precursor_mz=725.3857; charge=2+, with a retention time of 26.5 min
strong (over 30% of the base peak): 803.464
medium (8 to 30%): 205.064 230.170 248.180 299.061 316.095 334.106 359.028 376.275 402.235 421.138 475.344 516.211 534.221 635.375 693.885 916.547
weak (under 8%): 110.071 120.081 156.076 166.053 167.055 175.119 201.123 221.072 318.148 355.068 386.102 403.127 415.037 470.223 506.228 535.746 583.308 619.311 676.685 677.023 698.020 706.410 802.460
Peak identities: 376.275 = y1 +K(+229.16), 475.344 = y2 +V, 635.375 = y3 +C(+57.02), 706.410 = y4 +A, 803.464 = y5 +P, 402.235 = y5 2+, 916.547 = y6 +L, 201.123 = b2 +IS, 534.221 = b5 +EGM(+15.99), 470.223 = b5-CH4SO, 516.211 = b5-H2O, 583.308 = b6-CH4SO, 506.228 = a5, 205.064 = internal GM(+15.99), 316.095 = internal EGM(+15.99)-H2O, 318.148 = internal GM(+15.99)L, 334.106 = internal EGM(+15.99), 421.138 = internal SEGM(+15.99), 230.170 = intact tag
Best hit: ISEGM(+15.99)LPAC(+57.02)VK(+229.16) (prob. 99%)
Elemental formula: C59[13C]4H109N14[15N]O19S2
Theoretical neutral mass: 1448.7570 Da
Intensity explained: 68%
Backbone bonds with an ion: 7 of 10
Taxon: Oceanidesulfovibrio marinus
Observed mass: 1448.757 Da

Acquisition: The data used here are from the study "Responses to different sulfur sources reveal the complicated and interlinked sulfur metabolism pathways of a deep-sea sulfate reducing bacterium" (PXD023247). The origin of the sample is Oceanidesulfovibrio marinus. Sample conditions: run type: fraction series; strain: CS1; material: cells. The digestion used trypsin. Instrument: Q Exactive Plus; fragmentation: HCD.